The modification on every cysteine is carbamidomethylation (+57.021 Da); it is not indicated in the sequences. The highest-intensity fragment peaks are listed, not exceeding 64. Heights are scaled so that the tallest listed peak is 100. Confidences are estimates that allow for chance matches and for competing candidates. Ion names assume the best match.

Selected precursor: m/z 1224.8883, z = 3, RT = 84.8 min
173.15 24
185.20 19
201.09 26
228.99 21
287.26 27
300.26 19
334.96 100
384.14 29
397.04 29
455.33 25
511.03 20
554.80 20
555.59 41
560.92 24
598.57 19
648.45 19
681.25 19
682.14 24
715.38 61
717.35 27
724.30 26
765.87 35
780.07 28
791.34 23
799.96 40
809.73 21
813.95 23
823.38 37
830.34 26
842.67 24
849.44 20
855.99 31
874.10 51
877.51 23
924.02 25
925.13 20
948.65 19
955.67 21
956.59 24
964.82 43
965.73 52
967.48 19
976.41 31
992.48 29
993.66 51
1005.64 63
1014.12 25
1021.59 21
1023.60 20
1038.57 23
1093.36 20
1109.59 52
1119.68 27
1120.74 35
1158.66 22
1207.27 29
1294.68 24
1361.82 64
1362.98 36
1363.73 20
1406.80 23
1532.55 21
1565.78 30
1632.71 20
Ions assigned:
173.15 a2
201.09 b2
511.03 b10++
715.38 y5
765.87 y11++
992.48 y7
1119.68 b11
1120.74 y30+++
1158.66 y31+++
1361.82 b14
1362.98 b14 isotope
Peptide: EALTNSPHGIVAGNPNGDVTVVEFFDYNCGYCR, 0.90
Modifications: only the fixed ones
Elemental formula: C159H234N44O53S2
Calculated monoisotopic mass: 3671.6409 Da
Backbone bonds with an ion: 8 of 32
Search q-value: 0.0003
Measured neutral mass: 3671.643 Da
Order not fixed by the main ion series: E1-A2, T4-I10, A12-N14, P15-V22, E23-D26, Y27-N28, C29-R33

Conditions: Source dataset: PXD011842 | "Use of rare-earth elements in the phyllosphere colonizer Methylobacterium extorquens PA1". Taxon: Methylorubrum extorquens PA1. Sample details: strain: PA1; material: bacterial cells. Digestion protease: trypsin. These are HCD spectra acquired on Orbitrap Fusion. MS2 resolution: low (0.5 m/z tolerance).